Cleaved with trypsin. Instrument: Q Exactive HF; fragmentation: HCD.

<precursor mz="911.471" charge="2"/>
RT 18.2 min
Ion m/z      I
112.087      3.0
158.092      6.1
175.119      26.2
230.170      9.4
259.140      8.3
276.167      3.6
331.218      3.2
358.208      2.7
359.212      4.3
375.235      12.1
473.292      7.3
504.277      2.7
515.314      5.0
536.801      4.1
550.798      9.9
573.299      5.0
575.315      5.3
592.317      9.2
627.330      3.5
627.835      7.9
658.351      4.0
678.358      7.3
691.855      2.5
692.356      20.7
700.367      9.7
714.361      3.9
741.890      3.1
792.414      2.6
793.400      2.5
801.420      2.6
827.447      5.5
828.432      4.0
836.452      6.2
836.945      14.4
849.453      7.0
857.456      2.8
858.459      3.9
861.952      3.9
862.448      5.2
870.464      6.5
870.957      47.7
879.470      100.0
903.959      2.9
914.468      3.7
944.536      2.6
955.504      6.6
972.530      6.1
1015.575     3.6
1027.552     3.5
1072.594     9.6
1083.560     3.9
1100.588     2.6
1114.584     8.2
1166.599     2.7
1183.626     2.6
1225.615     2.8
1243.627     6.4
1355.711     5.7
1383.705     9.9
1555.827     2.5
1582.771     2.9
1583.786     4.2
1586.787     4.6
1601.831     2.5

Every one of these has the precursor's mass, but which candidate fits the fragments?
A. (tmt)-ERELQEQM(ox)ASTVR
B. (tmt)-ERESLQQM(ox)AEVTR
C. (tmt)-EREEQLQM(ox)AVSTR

(tmt)-ERESLQQM(ox)AEVTR, listed as B. Matched b and y fragment ions: 4 for A, 10 for B and 4 for C.

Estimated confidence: 99%
Peaks accounted for: 175.119 y1, 276.167 y2, 375.235 y3, 504.277 y4, 575.315 y5, 359.212 b1, 515.314 b2, 972.530 b6, 1100.588 b7, 550.798 b7^2, 158.092 y1-17, 259.140 y2-17, 358.208 y3-17, 658.351 y6-64, 914.468 y8-64, 1027.552 y9-64, 1114.584 y10-64, 1243.627 y11-64, 627.330 b3-17, 714.361 b4-17, 827.447 b5-17, 955.504 b6-17, 1083.560 b7-17, 1183.626 b8-64, 1383.705 b10-64, 331.218 a1, 944.536 a6, 1072.594 a7, 879.470 p-64^2, 112.087 R-17 immonium, 230.170 whole tag